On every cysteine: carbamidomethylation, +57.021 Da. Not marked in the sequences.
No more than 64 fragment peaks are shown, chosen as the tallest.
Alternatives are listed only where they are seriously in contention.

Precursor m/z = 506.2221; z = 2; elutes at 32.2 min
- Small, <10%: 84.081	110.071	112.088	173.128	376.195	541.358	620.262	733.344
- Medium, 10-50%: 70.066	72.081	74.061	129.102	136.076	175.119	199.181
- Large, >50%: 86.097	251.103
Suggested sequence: DYLDESGGR
Estimated probability: 99%
PTMs: none; Formula: C41H62N12O18; Neutral mass: 1010.430 Da; Residues whose order the peaks leave open: D1-Y2, D4-E5, S6-G8
Fragment ions: imm(L/I) at 86.10; imm(R-NH3) at 112.09; imm(Y) at 136.08; y1 at 175.12; a2 at 251.10; y4 at 376.20; y6 at 620.26; y7 at 733.34

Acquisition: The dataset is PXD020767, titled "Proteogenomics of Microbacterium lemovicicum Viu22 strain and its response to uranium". This one is from Microbacterium sp. LEw-1055. Sample conditions: strain: Viu22. Proteolysis was carried out with trypsin. Which instrument? Q Exactive HF.